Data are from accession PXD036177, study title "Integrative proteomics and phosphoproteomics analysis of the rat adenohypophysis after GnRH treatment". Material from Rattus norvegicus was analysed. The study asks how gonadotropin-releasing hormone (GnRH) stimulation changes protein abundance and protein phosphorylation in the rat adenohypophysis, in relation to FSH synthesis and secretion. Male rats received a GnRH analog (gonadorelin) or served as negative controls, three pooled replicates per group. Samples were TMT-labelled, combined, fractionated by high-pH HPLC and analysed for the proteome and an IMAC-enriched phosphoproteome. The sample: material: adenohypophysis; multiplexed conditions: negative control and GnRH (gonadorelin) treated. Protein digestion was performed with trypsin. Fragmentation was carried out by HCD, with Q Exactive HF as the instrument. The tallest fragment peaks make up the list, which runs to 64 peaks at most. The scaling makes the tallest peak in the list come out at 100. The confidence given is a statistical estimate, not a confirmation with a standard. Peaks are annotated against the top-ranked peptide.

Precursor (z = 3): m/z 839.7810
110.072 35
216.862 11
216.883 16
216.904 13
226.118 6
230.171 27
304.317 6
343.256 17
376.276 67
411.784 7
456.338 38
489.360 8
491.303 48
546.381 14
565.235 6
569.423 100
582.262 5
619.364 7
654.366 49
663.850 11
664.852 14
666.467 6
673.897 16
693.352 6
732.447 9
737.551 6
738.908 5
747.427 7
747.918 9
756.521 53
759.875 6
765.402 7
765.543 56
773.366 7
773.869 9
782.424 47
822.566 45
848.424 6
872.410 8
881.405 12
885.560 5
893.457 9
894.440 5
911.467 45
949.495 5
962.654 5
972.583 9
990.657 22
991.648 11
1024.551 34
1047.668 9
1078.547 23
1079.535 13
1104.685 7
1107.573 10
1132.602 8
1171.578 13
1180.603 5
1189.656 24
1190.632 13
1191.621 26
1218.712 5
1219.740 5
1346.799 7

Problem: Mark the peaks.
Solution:
110.072 immonium H
230.171 intact tag
376.276 y1
489.360 y2
546.381 y3
619.364 b3
663.850 y10(2+)
664.852 b9(2+)
693.352 b10(2+)
732.447 b4
756.521 y5
773.366 b11(2+)
773.869 b11(2+) isotope
872.410 b13-18(2+)
881.405 b13(2+)
885.560 y6
893.457 y14(2+)
949.495 b6
972.583 y7
1078.547 b7
1132.602 y8
1189.656 y9
1191.621 b8

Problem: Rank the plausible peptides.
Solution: (tmt)-FELLGC(cam)ELHGC(cam)SEPLGLK(tmt) (99%)
Probably mixed in: (tmt)-LILPVGPAGGNQM(ox)LEQYDK(tmt)/3 at m/z 839.80, with b2 456.338, y2 491.303, b3 569.423, y3 654.366, b5 765.543, y4 782.424, b6 822.566, y5 911.467, b8 990.657, y6 1024.551, b9 1047.668, y7 1171.578, b12 1346.799